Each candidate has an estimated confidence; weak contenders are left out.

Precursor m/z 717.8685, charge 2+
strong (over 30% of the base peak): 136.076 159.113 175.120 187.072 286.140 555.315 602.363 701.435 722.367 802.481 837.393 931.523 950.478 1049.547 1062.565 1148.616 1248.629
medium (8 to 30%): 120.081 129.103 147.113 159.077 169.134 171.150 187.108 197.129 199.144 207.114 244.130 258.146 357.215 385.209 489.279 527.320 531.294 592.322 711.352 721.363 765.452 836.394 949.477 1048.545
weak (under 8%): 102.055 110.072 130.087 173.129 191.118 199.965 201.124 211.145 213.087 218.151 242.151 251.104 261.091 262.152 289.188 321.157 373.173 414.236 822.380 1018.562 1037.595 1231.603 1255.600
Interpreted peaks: 175.120: y(1) +R, 262.152: y(2) +S, 489.279: y(4) +NL, 602.363: y(5) +I, 701.435: y(6) +V, 802.481: y(7) +T, 931.523: y(8) +E, 1062.565: y(9) +M, 1248.629: y(11) +GE, 187.108: b(2) +SV, 244.130: b(3) +G, 373.173: b(4) +E, 1231.603: y(11)-NH3, 159.113: a(2), 102.055: immonium E
Plausible peptides: {"SVGEMETVINLSR": "99%"}
Formula: C59H103N17O22S; Calculated mass: 1433.7184 Da; Mass error: +2.8 ppm; Matched intensity: 36%; Bonds covered: 10 of 12; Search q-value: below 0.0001; Precursor neutral mass: 1433.722 Da; Order taken from the database: S1-V2, N10-L11
Another precursor seems to contribute: GEVVVIDENFGVR, 2+, precursor 716.88. Ions: 187.072: b(2), 286.140: b(3), 385.209: b(4), 592.322: y(5), 721.363: y(6), 836.394: y(7), 949.477: y(8), 1048.545: y(9)

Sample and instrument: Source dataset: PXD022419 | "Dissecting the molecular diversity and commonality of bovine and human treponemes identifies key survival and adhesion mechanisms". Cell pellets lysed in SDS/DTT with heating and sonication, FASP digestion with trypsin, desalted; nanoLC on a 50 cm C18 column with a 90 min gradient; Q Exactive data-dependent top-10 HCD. Sample details: organism: Treponema phagedenis; material: cell pellet. The protease used was trypsin. The instrument in this experiment was Q Exactive.